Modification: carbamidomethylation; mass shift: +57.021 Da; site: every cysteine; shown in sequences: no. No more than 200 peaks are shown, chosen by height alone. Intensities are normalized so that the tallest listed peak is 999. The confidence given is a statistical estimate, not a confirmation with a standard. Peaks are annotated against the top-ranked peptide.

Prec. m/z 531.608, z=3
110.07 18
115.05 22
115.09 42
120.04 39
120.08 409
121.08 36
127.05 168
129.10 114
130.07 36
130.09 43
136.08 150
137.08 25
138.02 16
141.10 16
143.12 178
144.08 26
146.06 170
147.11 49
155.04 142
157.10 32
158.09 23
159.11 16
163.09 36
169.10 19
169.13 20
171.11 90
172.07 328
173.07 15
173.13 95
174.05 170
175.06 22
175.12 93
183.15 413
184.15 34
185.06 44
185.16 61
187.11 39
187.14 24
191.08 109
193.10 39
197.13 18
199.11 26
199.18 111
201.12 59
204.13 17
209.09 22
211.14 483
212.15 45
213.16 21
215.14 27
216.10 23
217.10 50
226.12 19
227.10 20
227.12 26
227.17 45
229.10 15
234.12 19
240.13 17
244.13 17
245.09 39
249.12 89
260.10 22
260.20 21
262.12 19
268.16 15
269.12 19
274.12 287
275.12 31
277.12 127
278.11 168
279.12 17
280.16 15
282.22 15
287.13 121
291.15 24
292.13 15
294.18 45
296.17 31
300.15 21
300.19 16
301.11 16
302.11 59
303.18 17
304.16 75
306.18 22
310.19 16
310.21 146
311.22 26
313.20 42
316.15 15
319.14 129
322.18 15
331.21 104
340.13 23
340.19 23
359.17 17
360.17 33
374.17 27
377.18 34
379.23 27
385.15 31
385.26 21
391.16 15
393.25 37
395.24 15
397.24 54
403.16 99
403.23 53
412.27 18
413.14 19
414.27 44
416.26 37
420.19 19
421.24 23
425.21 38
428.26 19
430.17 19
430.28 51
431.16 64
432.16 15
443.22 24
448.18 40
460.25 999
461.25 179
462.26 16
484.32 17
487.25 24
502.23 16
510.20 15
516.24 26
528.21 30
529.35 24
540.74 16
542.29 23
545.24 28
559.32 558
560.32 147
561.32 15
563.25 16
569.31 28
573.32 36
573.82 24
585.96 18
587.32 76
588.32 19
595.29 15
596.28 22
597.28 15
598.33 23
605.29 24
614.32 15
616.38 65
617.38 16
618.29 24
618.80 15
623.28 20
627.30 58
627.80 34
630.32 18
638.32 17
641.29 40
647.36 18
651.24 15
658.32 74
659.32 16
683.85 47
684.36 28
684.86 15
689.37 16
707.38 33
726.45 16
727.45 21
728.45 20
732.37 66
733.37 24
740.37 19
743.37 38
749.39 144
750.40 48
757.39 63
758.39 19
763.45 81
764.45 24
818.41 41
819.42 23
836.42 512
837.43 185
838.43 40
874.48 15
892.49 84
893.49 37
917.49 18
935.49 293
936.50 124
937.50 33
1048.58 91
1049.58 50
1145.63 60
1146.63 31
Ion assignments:
120.08: imm F
121.08: imm F M+1
129.10: internal-VG-CO
144.08: a2
155.04: b2-NH3
157.10: internal-VG
159.11: internal-VS-CO
169.10: internal-VS-H2O
172.07: b2
173.07: b2 M+1
183.15: internal-PL-CO
184.15: internal-PL-CO M+1
185.16: internal-LV-CO
187.11: internal-VS
199.11: internal-EP-CO
209.09: internal-EP-H2O
211.14: internal-PL
212.15: internal-PL M+1
213.16: internal-LV
227.10: internal-EP
234.12: internal-NF-CO
249.12: internal-FE-CO
260.10: internal-SW(kyn)-H2O
262.12: internal-NF
277.12: internal-FE
278.11: internal-SW(kyn)
279.12: internal-SW(kyn) M+1
280.16: y5(2+)
287.13: y2-NH3
291.15: a3
300.19: internal-LVS
302.11: b3-NH3
304.16: y2
310.21: internal-PLV
311.22: internal-PLV M+1
313.20: internal-GVR
319.14: b3
322.18: internal-EPL-H2O
340.19: internal-EPL
359.17: internal-VSW(kyn)-H2O
374.17: internal-FEP
377.18: internal-VSW(kyn)
391.16: internal-NFE
397.24: internal-PLVS
403.23: y3
412.27: internal-VGVR
420.19: a4
430.17: b4-H2O
431.16: b4-NH3
432.16: b4-NH3 M+1
443.22: y4-NH3
448.18: b4
460.25: y4
461.25: y4 M+1
462.26: y4 M+2
487.25: internal-FEPL
528.21: b5-NH3
542.29: y5-NH3
545.24: b5
559.32: y5
560.32: y5 M+1
561.32: y5 M+2
573.32: y10(2+)
573.82: y10(2+) M+1
587.32: internal-PLVSW(kyn)
588.32: internal-PLVSW(kyn) M+1
630.32: a6
641.29: b6-NH3
658.32: b6
659.32: b6 M+1
732.37: y6-NH3
733.37: y6-NH3 M+1
740.37: b7-NH3
749.39: y6
750.40: y6 M+1
757.39: b7
758.39: b7 M+1
818.41: y7-H2O
819.42: y7-H2O M+1
836.42: y7
837.43: y7 M+1
838.43: y7 M+2
917.49: y8-H2O
935.49: y8
936.50: y8 M+1
937.50: y8 M+2
1048.58: y9
1049.58: y9 M+1
1145.63: y10
1146.63: y10 M+1
Possible peptides:
#1 GNFEPLVSW(kyn)VGVRE, probability 0.90
Modified residues: oxidation to kynurenine on W9 | Calculated monoisotopic mass: 1591.7995 Da | Matched intensity: 64% | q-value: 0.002 | Protein's organism: Coprothermobacter proteolyticus | Stretches of unproven order: G1-N2, R13-E14

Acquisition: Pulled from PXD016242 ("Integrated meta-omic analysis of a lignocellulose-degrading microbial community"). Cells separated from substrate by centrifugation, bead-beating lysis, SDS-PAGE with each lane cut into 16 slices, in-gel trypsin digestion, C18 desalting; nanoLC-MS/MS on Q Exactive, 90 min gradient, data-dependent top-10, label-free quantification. Sample conditions: organism: SEM1b microbial consortium (Ruminiclostridium thermocellum, Coprothermobacter proteolyticus, Methanothermobacter thermautotrophicus and others); material: cells from culture; medium: spruce cellulose medium; time: 13 h. Protease: trypsin. Acquisition details: instrument Q Exactive, fragmentation HCD.